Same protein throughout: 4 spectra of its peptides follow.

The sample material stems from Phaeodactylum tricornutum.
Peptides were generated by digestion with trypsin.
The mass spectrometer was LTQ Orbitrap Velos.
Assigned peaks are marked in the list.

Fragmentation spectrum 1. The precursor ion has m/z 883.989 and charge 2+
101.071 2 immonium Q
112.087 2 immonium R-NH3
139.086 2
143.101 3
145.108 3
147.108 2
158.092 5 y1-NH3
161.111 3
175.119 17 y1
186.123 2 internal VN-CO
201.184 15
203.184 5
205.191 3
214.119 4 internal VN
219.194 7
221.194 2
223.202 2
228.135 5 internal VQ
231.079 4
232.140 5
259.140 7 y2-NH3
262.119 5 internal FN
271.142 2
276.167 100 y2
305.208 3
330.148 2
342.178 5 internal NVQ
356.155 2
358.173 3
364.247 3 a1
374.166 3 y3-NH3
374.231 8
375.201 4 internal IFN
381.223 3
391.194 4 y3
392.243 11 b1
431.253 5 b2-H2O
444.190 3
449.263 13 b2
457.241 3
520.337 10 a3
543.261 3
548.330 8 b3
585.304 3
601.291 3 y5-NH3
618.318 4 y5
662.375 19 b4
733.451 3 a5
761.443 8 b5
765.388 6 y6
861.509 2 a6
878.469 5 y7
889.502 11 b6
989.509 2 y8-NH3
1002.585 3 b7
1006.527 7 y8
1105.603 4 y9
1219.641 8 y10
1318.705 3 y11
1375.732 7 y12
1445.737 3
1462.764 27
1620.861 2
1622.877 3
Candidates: {"[+304.2054]-SGVNVQIFNLDTR": 0.99}

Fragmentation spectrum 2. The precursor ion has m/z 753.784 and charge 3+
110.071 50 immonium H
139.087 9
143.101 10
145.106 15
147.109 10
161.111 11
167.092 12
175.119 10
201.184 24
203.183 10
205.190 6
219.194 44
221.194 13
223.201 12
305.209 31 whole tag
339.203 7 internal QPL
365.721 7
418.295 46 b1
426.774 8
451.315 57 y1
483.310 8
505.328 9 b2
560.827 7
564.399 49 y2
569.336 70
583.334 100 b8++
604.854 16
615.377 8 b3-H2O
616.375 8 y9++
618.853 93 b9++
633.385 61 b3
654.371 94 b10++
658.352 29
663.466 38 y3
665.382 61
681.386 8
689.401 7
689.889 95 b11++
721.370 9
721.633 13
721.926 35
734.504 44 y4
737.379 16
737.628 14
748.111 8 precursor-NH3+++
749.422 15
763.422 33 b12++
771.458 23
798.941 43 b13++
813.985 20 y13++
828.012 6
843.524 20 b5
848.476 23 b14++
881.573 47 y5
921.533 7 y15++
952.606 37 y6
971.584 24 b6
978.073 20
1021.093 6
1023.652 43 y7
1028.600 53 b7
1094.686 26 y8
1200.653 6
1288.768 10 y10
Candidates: {"[+304.2054]-LSQPLQGHAAAFAVLK[+304.2054]": 0.99}

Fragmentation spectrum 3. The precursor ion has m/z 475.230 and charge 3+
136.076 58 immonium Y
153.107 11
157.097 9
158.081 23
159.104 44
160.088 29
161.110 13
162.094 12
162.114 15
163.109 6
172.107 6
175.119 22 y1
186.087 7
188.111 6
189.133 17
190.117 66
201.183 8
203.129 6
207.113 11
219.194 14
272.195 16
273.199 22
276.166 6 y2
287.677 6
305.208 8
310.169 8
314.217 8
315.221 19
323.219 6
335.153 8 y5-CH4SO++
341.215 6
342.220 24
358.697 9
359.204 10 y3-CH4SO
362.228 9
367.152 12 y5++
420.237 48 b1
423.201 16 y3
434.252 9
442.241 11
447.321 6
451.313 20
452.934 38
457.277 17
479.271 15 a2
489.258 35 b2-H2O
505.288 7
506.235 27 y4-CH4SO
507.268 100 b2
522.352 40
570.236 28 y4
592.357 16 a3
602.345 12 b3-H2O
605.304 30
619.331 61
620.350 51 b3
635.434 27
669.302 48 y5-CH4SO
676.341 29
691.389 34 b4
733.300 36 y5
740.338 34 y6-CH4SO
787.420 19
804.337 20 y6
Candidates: {"[+304.2054]-DSLAYM[+15.9949]M[+15.9949]TR": 0.99}

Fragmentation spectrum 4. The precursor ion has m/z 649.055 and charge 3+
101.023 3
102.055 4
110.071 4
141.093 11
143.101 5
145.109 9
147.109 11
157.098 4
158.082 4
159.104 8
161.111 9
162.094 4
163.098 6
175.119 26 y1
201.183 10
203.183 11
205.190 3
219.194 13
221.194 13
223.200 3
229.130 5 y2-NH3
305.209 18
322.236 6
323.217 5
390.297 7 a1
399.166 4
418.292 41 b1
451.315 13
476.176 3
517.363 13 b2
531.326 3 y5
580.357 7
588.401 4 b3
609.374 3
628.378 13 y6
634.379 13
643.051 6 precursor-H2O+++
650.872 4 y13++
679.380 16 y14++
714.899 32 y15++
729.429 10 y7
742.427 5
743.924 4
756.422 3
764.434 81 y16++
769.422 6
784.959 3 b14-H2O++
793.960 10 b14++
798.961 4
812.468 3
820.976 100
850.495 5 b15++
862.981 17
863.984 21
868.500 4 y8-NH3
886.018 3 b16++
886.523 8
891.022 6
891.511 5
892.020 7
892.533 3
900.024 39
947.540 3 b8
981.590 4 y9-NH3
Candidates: {"[+304.2054]-IVAGSGSALRTPATIAR": 0.99}

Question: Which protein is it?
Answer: Clathrin heavy chain linker core motif domain-containing protein (PTTT1_LOCUS16091, A0A8J9S407).

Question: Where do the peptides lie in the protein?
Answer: SGVNVQIFNLDTR (67-79), LSQPLQGHAAAFAVLK (174-189), DSLAYMMTR (255-263), IVAGSGSALRTPATIAR (369-385).

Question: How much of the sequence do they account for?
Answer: 11% coverage, from 55 of 521 residues.